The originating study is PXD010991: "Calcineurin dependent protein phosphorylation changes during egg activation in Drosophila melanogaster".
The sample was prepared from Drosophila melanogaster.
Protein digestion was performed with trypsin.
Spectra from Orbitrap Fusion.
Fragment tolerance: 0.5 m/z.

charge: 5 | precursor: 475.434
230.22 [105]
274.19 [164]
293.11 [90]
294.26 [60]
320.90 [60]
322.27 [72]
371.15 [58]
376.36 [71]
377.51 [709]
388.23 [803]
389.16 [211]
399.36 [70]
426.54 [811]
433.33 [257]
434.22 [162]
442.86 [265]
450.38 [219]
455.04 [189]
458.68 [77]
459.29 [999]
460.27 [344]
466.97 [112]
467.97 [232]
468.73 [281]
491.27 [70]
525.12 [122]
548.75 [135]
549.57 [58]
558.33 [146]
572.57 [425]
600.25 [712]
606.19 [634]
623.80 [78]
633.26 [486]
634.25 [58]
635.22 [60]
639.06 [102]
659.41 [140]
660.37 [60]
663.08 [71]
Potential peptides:
  (+229.16)-M(+15.99)NFSHGSHEYHAATVANVR: 98%
Modified residues: a TMT 6/10/11-plex tag on the N-terminus and oxidation on M1 | Elemental formula: C99[13C]4H154N31[15N]O31S | Calculated mass: 2372.1283 Da | Share of listed intensity explained: 46% | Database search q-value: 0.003 | Protein: Pyruvate kinase (Pyk, O62619) | Protein's organism: Drosophila melanogaster | Measured neutral mass: 2372.134 Da
Labelled peaks:
230.22 [105] = y4²⁺
274.19 [164] = y2
293.11 [90] = unassigned
294.26 [60] = unassigned
320.90 [60] = unassigned
322.27 [72] = unassigned
371.15 [58] = y3-NH3
376.36 [71] = unassigned
377.51 [709] = unassigned
388.23 [803] = y3
389.16 [211] = y3+i
399.36 [70] = unassigned
426.54 [811] = unassigned
433.33 [257] = unassigned
434.22 [162] = unassigned
442.86 [265] = unassigned
450.38 [219] = unassigned
455.04 [189] = unassigned
458.68 [77] = unassigned
459.29 [999] = y4
460.27 [344] = y4+i
466.97 [112] = unassigned
467.97 [232] = unassigned
468.73 [281] = unassigned
491.27 [70] = b2
525.12 [122] = b11³⁺
548.75 [135] = b12³⁺
549.57 [58] = unassigned
558.33 [146] = y5
572.57 [425] = b8²⁺ or b13³⁺
600.25 [712] = unassigned
606.19 [634] = b14³⁺
623.80 [78] = unassigned
633.26 [486] = unassigned
634.25 [58] = unassigned
635.22 [60] = unassigned
639.06 [102] = b15³⁺
659.41 [140] = y6
660.37 [60] = y6+i
663.08 [71] = unassigned